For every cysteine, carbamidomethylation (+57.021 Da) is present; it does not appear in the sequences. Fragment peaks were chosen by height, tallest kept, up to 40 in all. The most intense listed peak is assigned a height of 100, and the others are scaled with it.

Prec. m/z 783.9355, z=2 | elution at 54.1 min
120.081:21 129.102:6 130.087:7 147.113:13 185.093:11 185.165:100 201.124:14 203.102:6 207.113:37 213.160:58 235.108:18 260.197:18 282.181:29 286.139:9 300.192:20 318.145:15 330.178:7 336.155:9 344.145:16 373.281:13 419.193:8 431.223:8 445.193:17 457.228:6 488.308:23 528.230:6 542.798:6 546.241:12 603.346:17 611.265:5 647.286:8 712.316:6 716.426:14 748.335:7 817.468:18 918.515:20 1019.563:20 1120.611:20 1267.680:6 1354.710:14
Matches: {"VLSFTTTTLDDILK": "almost certain, 99%"}
PTMs: none; Theoretical neutral mass: 1565.8552 Da; Mass error: +0.8 ppm; Intensity explained: 85%; Precursor neutral mass: 1565.856 Da; Stretches of unproven order: V1-L2, L9-D10
Annotated peaks: 185.165: a2+; 213.160: b2+; 207.113: int SF-CO; 282.181: b3-H2O+; 488.308: y4+; 120.081: immonium F; 1120.611: y10+; 1019.563: y9+; 918.515: y8+; 300.192: b3+; 260.197: y2+; 817.468: y7+; 235.108: int SF; 445.193: int TLDD; 344.145: int LDD; 318.145: int SFT-H2O; 716.426: y6+; 1354.710: y12+; 201.124: int LS; 147.113: y1+; 373.281: y3+; 185.093: int TT-H2O; 336.155: int SFT; 130.087: y1-NH3+; 203.102: int TT; 457.228: int LDDI; 129.102: y1-H2O+; 1267.680: y11+

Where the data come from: Fragmentation type: HCD. No biological sample was used; the peptides were synthesised.